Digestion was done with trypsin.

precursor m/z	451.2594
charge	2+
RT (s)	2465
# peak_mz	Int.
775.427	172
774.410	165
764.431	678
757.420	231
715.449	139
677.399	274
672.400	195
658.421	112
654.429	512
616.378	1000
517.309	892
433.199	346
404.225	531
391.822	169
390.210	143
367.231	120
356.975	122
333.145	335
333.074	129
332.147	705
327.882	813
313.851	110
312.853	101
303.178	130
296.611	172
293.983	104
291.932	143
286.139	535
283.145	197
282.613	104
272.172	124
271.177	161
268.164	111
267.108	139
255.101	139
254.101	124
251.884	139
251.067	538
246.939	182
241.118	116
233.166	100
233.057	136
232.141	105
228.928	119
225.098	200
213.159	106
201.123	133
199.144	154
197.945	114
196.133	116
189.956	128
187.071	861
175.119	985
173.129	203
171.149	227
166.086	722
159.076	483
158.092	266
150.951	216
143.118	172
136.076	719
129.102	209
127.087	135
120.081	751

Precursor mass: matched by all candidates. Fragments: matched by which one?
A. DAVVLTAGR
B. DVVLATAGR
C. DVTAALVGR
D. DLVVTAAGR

A

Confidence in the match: 0.99
Ion assignments:
175.119  y1
232.141  y2
303.178  y3
404.225  y4
517.309  y5
616.378  y6
715.449  y7
187.071  b2
286.139  b3
158.092  y1-NH3
159.076  a2